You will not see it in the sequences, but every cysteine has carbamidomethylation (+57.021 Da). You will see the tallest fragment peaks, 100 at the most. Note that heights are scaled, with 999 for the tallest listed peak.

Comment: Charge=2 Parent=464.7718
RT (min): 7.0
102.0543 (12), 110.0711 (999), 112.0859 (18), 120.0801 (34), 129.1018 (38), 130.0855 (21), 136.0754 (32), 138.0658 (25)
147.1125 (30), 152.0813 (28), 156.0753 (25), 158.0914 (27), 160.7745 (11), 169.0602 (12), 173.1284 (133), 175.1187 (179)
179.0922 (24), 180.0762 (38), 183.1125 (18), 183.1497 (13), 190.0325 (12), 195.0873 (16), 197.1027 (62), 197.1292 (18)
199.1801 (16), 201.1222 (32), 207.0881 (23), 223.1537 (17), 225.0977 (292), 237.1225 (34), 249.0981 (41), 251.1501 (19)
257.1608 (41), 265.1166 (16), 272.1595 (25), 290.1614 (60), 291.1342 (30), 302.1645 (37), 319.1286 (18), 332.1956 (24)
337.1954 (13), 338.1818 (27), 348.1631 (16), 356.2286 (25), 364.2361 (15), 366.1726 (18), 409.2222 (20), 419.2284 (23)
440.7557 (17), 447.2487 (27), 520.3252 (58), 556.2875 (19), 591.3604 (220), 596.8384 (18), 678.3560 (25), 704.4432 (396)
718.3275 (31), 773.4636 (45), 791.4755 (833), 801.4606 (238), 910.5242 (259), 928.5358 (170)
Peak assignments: y(1) +R at 175.12; y(4) +FVV at 520.33; y(5) +A at 591.36; y(6) +L at 704.44; y(7) +S at 791.48; b(2) +HS at 225.10; b(3) +L at 338.18; b(4) +A at 409.22; b(5) +F at 556.29; y(1)-NH3 at 158.09; y(2)-NH3 at 257.16; y(3)-NH3 at 356.23; y(7)-H2O at 773.46; b(2)-H2O at 207.09; a(2) at 197.10; prec at 928.54; internal SL-CO at 173.13; internal SL-H2O at 183.11; internal SL at 201.12; internal SLA at 272.16; internal LAF at 332.20; internal SLAF at 419.23; Imm-H at 110.07; Imm-R-NH3 at 112.09; Imm-F at 120.08
Call: HSLAFVVR (99%)
Chemical formula: C43H69N13O10 | Monoisotopic mass: 927.5290 Da | Bonds covered: 6 of 7 | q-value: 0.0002 | Measured neutral mass: 927.529 Da

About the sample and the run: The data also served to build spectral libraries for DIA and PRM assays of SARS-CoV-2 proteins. The digesting enzyme was trypsin. Which instrument? Orbitrap Fusion Lumos.